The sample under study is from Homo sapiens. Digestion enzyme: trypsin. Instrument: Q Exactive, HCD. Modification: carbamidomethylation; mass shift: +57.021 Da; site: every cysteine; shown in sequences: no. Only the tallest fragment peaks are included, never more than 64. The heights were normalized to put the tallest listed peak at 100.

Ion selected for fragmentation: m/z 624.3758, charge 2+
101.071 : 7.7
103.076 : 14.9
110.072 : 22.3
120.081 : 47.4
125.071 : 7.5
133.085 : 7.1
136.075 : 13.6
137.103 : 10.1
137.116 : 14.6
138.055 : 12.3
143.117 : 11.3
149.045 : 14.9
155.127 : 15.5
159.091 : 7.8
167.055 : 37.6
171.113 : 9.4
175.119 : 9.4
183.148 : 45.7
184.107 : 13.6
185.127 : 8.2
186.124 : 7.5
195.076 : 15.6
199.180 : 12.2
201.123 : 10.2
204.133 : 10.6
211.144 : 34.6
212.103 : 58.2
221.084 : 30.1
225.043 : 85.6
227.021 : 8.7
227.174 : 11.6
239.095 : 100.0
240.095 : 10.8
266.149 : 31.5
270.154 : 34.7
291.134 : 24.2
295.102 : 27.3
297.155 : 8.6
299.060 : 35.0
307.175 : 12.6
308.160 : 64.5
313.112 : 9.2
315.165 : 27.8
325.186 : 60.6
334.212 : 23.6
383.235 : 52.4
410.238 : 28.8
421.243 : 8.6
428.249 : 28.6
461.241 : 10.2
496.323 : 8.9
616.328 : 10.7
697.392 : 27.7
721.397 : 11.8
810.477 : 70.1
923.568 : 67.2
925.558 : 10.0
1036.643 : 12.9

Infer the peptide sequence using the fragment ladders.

The precursor at m/z 624.3758, charge 2+, has a neutral mass of 1246.737 Da.

With water plus a proton (19.018) as the starting point, the y ladder from the C-terminus reads:
y1 155.127: +136.109 = K(+8.01)
y2 270.154: +115.027 = D
y3 383.235: +113.081 = L/I
y4 496.323: +113.088 = L/I
y6 697.392: +201.069 = a mass that would fit N + S
y7 810.477: +113.085 = L/I
y8 923.568: +113.091 = L/I
y9 1036.643: +113.075 = L/I
Subtract the last y ion from the whole peptide (MH+): 211.10 = a mass that would fit N + P

The b-ion series, read from the N-terminus, with a start of 1.007 (one proton):
b2 212.103: +211.096 = a mass that would fit N + P
b3 325.186: +113.083 = L/I

These steps get as far as [211.096 Da]LLL[201.069 Da]LLDK(+8), leaving the gaps open. Read L as L or I.

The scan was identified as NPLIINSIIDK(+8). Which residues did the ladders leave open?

The gap of 211.096 is NP, calculated 211.096.
The gap of 201.069 is NS, calculated 201.075.
Calculated mass 1246.738 Da; observed 1246.737 Da.

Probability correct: 0.99
Marked peaks: 137.116 -> y1-H2O, 155.127 -> y1, 184.107 -> a2, 195.076 -> b2-NH3, 212.103 -> b2, 270.154 -> y2, 297.155 -> internal INS-H2O, 307.175 -> b3-H2O, 308.160 -> b3-NH3, 315.165 -> internal INS, 325.186 -> b3, 383.235 -> y3, 421.243 -> b4-NH3, 428.249 -> internal IINS, 496.323 -> y4, 697.392 -> y6, 810.477 -> y7, 923.568 -> y8, 1036.643 -> y9